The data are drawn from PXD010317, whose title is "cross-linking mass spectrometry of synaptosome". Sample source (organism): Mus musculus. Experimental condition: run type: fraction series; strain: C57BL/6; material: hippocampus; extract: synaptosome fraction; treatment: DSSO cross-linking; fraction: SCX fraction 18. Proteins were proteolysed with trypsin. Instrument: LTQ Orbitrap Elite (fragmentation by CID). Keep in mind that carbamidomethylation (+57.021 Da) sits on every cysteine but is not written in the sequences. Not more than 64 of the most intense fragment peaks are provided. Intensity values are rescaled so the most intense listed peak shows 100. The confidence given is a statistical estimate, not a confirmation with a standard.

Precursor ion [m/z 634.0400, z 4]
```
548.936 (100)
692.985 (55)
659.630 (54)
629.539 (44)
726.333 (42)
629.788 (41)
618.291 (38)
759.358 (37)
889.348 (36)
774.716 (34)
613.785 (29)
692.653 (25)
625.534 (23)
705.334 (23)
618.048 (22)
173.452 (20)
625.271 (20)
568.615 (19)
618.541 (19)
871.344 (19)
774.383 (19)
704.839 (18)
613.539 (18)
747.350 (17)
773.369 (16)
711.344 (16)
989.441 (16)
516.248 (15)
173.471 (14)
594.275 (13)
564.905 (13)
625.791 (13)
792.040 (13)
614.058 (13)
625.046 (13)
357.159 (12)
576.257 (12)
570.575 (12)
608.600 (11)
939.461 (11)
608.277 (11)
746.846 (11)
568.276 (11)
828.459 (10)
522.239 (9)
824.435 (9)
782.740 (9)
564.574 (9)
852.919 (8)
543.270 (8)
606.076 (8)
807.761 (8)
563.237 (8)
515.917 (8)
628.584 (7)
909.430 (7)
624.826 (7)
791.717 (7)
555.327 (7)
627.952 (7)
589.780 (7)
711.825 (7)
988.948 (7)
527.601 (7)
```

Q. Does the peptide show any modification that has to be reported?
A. Reportable modification: yes; oxidation on M17.

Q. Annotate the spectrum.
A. 711.344 -> y(5) | 824.435 -> y(6) +L | 939.461 -> y(7) +D | 704.839 -> y(11) 2+ | 773.369 -> y(12) 2+ +H | 515.917 -> y(12) 3+ | 548.936 -> y(13) 3+ +V | 988.948 -> y(16) 2+ +CGD | 659.630 -> y(16) 3+ | 692.653 -> y(17) 3+ +V | 726.333 -> y(18) 3+ +T | 759.358 -> y(19) 3+ +V | 791.717 -> y(20) 3+ +P | 357.159 -> b(3) +CPV | 889.348 -> b(8) | 563.237 -> b(10) 2+ +VH | 570.575 -> b(15) 3+ | 608.277 -> b(16) 3+ +L | 871.344 -> b(8)-H2O | 629.539 -> parent-H2O 4+ | 629.788 -> parent-NH3 4+ | 692.985 -> y(17) 3+ M+1

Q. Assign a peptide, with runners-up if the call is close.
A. CPVTVCGDVHGQFHDLM(+15.99)ELFR - 0.99